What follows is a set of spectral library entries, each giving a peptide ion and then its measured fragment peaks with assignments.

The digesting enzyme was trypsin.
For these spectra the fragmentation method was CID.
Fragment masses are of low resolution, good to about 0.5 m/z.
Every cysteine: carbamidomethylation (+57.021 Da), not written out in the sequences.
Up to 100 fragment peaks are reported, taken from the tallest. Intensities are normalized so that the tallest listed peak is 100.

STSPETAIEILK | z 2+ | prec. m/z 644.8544
239.18, 3
258.04, 6 = b3-H2O
285.02, 2
373.27, 3
385.16, 4
413.08, 13
414.06, 4
456.16, 4
456.92, 3
473.84, 4
485.69, 8
496.32, 4
498.01, 2
501.14, 8
502.27, 12 = y4
503.07, 4 = y4 M+1
507.32, 58 = y9++
508.48, 4
512.10, 4
519.55, 5
523.61, 4
538.73, 93
539.48, 14
540.24, 6
541.83, 79 = y10-H2O++
542.71, 13
550.81, 100 = y10++
551.97, 5
552.86, 5
553.83, 3
555.64, 2
558.98, 3
564.28, 3
569.46, 3
571.62, 2
572.54, 3
578.07, 4
586.58, 5
592.04, 3
603.07, 4 = b6
606.88, 3
608.15, 5
609.39, 8
610.06, 3
613.86, 16
614.47, 6
615.33, 3
617.47, 3
618.83, 3
626.78, 48
627.70, 21
632.95, 9
634.97, 7
635.70, 41 = precursor-H2O++
636.48, 18
637.60, 4
662.74, 3
670.90, 5
686.20, 8 = y6
687.27, 3 = y6 M+1
689.22, 3
704.98, 2
708.57, 4
711.21, 5
718.80, 4
734.83, 3
760.86, 4
765.98, 4
766.81, 6
775.96, 3
780.52, 3
787.27, 11 = y7 or b8
788.33, 2
789.06, 3
814.26, 5
815.28, 4
830.17, 3
846.43, 4
858.21, 5
866.18, 5
875.14, 24
876.13, 16
877.10, 5
878.00, 3
970.03, 3
970.91, 6
991.20, 3
992.25, 4
1011.07, 3
1012.23, 3
1013.22, 21 = y9
1014.28, 19
1015.24, 4
1076.21, 8
1077.33, 7
1100.16, 13 = y10
1101.31, 7 = y10 M+1
1124.27, 3
1141.20, 5
1142.44, 3
Assignment confidence: 0.98